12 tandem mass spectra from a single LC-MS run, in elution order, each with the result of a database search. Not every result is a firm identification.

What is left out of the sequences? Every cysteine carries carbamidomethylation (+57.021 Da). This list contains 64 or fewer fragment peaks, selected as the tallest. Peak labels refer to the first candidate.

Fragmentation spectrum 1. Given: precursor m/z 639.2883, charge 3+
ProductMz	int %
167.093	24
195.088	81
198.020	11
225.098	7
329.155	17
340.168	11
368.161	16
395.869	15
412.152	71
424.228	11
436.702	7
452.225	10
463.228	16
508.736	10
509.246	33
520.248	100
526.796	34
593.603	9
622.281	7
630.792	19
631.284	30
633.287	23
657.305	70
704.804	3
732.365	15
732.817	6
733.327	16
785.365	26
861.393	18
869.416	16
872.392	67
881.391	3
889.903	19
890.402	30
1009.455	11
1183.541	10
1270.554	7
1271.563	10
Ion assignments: none made
Proposed sequence: not identified

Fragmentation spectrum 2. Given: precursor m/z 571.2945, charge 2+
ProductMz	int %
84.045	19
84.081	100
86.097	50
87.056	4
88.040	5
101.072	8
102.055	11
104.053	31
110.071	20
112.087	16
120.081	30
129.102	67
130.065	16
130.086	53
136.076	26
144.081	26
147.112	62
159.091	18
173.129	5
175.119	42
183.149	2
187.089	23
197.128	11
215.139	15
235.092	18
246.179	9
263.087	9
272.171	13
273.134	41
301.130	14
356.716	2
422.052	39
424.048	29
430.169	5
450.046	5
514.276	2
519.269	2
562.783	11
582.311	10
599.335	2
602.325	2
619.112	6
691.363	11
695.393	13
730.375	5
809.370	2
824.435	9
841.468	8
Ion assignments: 175.119 (y1+ +R); 272.171 (y2+ +P); 599.335 (y5+ +GNR); 356.716 (y6++ +I); 841.468 (y7+ +E); 514.276 (y8++ +W); 301.130 (b2+ +NW); 430.169 (b3+ +E); 582.311 (y5-NH3+); 695.393 (y6-NH3+); 824.435 (y7-NH3+); 87.056 (a1+); 273.134 (a2+); 562.783 (p-NH3++); 84.045 (imm E-H2O); 86.097 (imm L/I); 102.055 (imm E); 112.087 (imm R-NH3); 159.091 (imm W)
Proposed sequence: NWEIGNRPR 99%
Backbone bonds with an ion: 6 of 8

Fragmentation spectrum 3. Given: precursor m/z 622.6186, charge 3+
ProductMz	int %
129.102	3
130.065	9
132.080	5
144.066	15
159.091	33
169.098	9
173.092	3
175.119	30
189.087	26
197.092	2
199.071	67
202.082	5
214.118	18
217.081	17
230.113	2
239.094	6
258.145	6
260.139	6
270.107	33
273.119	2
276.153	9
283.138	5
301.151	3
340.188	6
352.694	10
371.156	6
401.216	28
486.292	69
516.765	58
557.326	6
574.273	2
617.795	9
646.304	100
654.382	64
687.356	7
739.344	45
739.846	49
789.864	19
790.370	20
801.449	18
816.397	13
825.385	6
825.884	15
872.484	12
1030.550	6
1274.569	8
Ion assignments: 175.119 (y1+ +R); 401.216 (y3+ +PE); 352.694 (y5++ +FR); 516.765 (y8++ +AQE); 574.273 (y9++ +D); 617.795 (y10++ +S); 646.304 (y11++ +G); 739.344 (y12++ +W); 789.864 (y13++ +T); 825.385 (y14++ +A); 217.081 (b2+ +DT); 687.356 (y5-NH3+); 816.397 (y6-NH3+); 1274.569 (y11-NH3+); 199.071 (b2-H2O+); 270.107 (b3-H2O+); 371.156 (b4-H2O+); 189.087 (a2+); 173.092 (TA internal); 159.091 (imm W); 739.846 (y12++ iso1); 790.370 (y13++ iso1)
Proposed sequence: DTATWGSDAQEFRPER 95%
Backbone bonds with an ion: 10 of 15

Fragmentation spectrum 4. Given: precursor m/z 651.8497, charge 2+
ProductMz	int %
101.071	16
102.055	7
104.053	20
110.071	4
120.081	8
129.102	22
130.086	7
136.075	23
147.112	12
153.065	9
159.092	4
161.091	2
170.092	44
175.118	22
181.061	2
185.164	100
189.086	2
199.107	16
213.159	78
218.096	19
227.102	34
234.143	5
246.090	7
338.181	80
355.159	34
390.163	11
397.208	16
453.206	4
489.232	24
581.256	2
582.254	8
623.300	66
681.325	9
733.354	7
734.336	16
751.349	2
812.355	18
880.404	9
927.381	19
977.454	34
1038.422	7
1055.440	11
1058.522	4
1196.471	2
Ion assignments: 147.112 (y1+ +K); 234.143 (y2+ +S); 397.208 (y3+ +Y); 623.300 (y5+ +PE); 880.404 (y7+ +EQ); 977.454 (y8+ +P); 489.232 (y8++); 213.159 (b2+ +LV); 129.102 (y1-H2O+); 130.086 (y1-NH3+); 733.354 (y6-H2O+); 734.336 (y6-NH3+); 185.164 (a2+); 199.107 (PE-CO internal); 227.102 (PE internal); 355.159 (PEQ internal); 390.163 (PEY internal); 581.256 (PEQPE internal); 101.071 (imm Q); 102.055 (imm E); 136.075 (imm Y)
Proposed sequence: LVLPEQPEYSK 99%
Backbone bonds with an ion: 7 of 10
Probable second peptide in the scan: NMQDMVEDYR (2+), giving 175.118 (y1+); 246.090 (b2+); 338.181 (y2+); 453.206 (y3+); 812.355 (y6+); 927.381 (y7+); 1055.440 (y8+)

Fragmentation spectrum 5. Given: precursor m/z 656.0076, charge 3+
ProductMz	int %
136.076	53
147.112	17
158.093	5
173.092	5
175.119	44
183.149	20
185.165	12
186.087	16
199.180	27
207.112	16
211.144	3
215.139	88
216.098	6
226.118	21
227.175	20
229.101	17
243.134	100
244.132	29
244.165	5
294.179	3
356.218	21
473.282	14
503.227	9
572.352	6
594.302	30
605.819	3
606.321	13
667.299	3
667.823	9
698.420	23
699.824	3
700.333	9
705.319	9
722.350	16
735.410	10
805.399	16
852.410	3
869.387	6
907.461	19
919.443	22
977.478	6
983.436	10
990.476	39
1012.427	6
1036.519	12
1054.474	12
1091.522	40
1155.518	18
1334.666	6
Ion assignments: 175.119 (y1+ +R); 594.302 (y5+); 722.350 (y6+ +Q); 869.387 (y7+ +M[+15.9949]); 983.436 (y8+ +N); 1054.474 (y9+ +A); 1155.518 (y10+ +T); 699.824 (y12++ +DK); 243.134 (b2+ +LE); 356.218 (b3+ +L); 158.093 (y1-NH3+); 805.399 (y7-CH4SO+); 919.443 (y8-CH4SO+); 990.476 (y9-CH4SO+); 1091.522 (y10-CH4SO+); 667.823 (y12-CH4SO++); 215.139 (a2+); 173.092 (TA internal); 186.087 (AN internal); 199.180 (LL-CO internal); 216.098 (NT internal); 227.175 (LL internal)
Proposed sequence: LELLVDKTANM[+15.9949]QGNTFR 99%
Backbone bonds with an ion: 10 of 16
Probable second peptide in the scan: TYHTPLNTQGDYVNALR (3+), giving 473.282 (y4+); 503.227 (b4+); 572.352 (y5+); 735.410 (y6+); 907.461 (y8+)

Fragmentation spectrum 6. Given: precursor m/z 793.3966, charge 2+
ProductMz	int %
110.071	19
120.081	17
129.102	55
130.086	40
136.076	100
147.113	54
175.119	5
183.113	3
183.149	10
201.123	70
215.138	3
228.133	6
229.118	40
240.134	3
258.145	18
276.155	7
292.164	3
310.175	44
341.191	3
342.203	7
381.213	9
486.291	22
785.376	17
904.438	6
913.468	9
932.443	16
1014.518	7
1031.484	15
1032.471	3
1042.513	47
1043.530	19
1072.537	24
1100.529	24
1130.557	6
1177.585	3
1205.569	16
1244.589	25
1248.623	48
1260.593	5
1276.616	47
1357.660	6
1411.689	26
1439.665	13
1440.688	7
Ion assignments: 147.113 (y1+ +K); 310.175 (y2+ +Y); 381.213 (y3+ +A); 1031.484 (y8+); 1130.557 (y9+ +V); 1244.589 (y10+ +N); 1357.660 (y11+ +L); 229.118 (b2+ +DL); 342.203 (b3+ +L); 913.468 (b8+); 1042.513 (b9+ +E); 1205.569 (b10+ +Y); 1276.616 (b11+ +A); 1439.665 (b12+ +Y); 129.102 (y1-H2O+); 130.086 (y1-NH3+); 292.164 (y2-H2O+); 201.123 (a2+); 1014.518 (a9+); 1177.585 (a10+); 1248.623 (a11+); 1411.689 (a12+); 228.133 (LN internal); 136.076 (imm Y)
Proposed sequence: DLLNVSRDEYAYK 99%
Backbone bonds with an ion: 9 of 12

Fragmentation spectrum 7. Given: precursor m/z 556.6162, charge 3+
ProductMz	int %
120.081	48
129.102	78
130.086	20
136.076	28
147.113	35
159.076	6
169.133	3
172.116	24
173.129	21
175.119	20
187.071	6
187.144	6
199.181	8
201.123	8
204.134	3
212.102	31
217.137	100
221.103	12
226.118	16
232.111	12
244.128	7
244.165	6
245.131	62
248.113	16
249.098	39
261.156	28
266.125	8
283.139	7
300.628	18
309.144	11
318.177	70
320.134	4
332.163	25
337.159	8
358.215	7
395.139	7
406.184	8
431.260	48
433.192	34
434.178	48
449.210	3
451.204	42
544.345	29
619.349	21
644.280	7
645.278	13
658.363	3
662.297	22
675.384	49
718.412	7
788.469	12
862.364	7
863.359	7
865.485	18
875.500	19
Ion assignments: 147.113 (y1+ +K); 261.156 (y2+ +N); 318.177 (y3+ +G); 431.260 (y4+ +I); 544.345 (y5+ +L); 675.384 (y6+ +M); 788.469 (y7+ +I); 875.500 (y8+ +S); 266.125 (b2+ +QH); 337.159 (b3+ +A); 451.204 (b4+ +N); 662.297 (b6+ +PN); 129.102 (y1-H2O+); 130.086 (y1-NH3+); 244.128 (y2-NH3+); 658.363 (y6-NH3+); 248.113 (b2-H2O+); 249.098 (b2-NH3+); 320.134 (b3-NH3+); 433.192 (b4-H2O+); 434.178 (b4-NH3+); 645.278 (b6-NH3+); 862.364 (b8-H2O+); 173.129 (SI-CO internal); 201.123 (SI internal); 212.102 (NP internal); 217.137 (IM-CO internal); 245.131 (IM internal); 283.139 (ANP internal); 332.163 (MSI internal); 358.215 (IML internal)
Proposed sequence: QHANPNMSIMLIGNK 99%
Backbone bonds with an ion: 12 of 14
Taxon: Arabidopsis thaliana

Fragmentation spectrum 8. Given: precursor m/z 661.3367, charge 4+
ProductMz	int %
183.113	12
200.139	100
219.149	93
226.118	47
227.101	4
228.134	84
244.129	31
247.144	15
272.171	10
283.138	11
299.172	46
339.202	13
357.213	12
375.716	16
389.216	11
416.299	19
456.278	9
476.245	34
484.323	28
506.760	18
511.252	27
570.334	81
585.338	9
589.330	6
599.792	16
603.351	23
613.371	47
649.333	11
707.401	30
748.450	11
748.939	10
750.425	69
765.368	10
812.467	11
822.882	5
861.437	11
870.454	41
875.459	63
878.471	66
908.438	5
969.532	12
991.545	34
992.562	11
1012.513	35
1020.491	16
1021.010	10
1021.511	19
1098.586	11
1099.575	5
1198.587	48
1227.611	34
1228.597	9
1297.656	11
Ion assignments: 389.216 (y4+); 476.245 (y5+ +S); 589.330 (y6+ +L); 875.459 (y9+ +GTQ); 1012.513 (y10+ +H); 506.760 (y10++); 1198.587 (y12+ +GE); 599.792 (y12++); 1297.656 (y13+ +V); 649.333 (y13++); 765.368 (y15++ +TM); 822.882 (y16++ +D); 1020.491 (y20++); 247.144 (b2+ +FV); 603.351 (b5+ +DKL); 585.338 (b5-H2O+); 219.149 (a2+); 283.138 (PQG internal); 339.202 (LPQ internal); 357.213 (DKL internal); 456.278 (VDKL internal); 511.252 (PQGLD internal)
Proposed sequence: FVDKLPQGLDTMVGEHGTQLSGGQK 90%
Backbone bonds with an ion: 11 of 24
Probable second peptide in the scan: NIAIGGVQEEVYHPNALR (3+), giving 228.134 (b2+); 299.172 (b3+); 570.334 (y5+); 870.454 (y7+); 969.532 (y8+); 1227.611 (y10+)

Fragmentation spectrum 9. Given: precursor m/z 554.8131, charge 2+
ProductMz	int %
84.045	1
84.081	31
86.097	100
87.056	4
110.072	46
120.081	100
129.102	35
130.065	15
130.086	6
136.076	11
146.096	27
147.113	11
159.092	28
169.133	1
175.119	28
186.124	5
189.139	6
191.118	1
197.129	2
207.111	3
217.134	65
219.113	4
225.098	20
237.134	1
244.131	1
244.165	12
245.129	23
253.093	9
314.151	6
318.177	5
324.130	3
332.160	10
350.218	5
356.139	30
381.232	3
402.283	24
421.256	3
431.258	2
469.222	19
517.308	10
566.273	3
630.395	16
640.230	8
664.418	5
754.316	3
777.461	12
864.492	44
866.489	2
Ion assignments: none made
Proposed sequence: unassigned

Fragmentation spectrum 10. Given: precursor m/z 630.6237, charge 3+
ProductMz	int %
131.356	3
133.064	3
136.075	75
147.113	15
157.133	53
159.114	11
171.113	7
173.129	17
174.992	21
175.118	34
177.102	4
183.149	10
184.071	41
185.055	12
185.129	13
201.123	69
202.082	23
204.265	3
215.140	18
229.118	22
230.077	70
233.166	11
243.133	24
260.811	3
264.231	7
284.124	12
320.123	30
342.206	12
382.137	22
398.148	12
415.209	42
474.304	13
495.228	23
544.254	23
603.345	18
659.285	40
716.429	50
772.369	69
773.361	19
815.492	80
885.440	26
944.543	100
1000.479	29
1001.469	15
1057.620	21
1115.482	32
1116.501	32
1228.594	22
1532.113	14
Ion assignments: 147.113 (y1+ +K); 415.209 (y3+ +HM); 544.254 (y4+ +E); 659.285 (y5+ +D); 772.369 (y6+ +I); 885.440 (y7+ +I); 1000.479 (y8+ +D); 1115.482 (y9+ +D); 1228.594 (y10+ +I); 230.077 (b2+ +ND); 202.082 (a2+); 320.123 (DGF internal); 342.206 (DII internal); 382.137 (DEH internal); 398.148 (EHM internal)
Proposed sequence: NDLDGFIDDIIDEHMK 99%
Backbone bonds with an ion: 10 of 15

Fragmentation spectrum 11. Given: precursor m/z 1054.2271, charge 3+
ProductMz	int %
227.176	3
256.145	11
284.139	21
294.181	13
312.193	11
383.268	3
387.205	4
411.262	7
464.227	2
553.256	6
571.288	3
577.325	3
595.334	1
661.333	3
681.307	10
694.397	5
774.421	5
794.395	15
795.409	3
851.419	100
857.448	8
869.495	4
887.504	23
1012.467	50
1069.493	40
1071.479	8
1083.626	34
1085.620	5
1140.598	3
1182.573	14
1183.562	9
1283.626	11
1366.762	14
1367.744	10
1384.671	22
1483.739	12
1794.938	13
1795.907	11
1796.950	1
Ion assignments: none made
Proposed sequence: no reliable match

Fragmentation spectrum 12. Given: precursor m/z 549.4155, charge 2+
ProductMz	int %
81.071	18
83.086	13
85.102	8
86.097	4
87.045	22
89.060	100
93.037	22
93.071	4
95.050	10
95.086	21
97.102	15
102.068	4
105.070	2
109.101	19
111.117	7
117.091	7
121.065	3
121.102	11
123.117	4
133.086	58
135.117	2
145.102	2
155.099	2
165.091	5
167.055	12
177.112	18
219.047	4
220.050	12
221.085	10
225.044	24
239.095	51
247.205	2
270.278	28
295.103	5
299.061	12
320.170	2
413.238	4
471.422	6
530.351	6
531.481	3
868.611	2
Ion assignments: none made
Proposed sequence: no peptide assigned

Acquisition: Taxon: Arabidopsis thaliana. Sample details: strain: Col-0; material: roots; treatment: naphthyl acetic acid; dose: 5 µM; time: 3 days after treatment (17 days growth); medium: 0.3x Murashige and Skoog, 1% sucrose, liquid; extract: anti-GFP co-immunoprecipitation of crosslinked microsomes. The proteins had been digested by trypsin. Mass spectrometer: Q Exactive.